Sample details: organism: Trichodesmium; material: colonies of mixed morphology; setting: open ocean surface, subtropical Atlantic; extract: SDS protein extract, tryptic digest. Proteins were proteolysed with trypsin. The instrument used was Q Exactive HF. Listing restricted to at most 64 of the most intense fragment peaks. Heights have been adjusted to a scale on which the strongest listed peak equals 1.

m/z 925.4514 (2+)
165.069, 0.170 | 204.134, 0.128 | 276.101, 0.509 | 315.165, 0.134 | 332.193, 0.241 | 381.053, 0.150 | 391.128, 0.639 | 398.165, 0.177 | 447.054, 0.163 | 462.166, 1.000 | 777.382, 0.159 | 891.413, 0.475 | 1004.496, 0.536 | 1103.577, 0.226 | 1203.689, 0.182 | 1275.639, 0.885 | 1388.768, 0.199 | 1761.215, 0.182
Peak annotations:
mz,ion
204.134,y2 +GK
332.193,y3 +Q
777.382,y7
891.413,y8 +N
1004.496,y9 +I
1103.577,y10 +V
1275.639,y12 +TA
276.101,b2 +M[Oxidation]Q
391.128,b3 +D
462.166,b4 +A
315.165,y3-NH3
398.165,b4-CH4SO
Leading candidate: M[Oxidation]QDAITAVINSSD[Carbamidomethyl]VQGK
Certainty: fair, 70%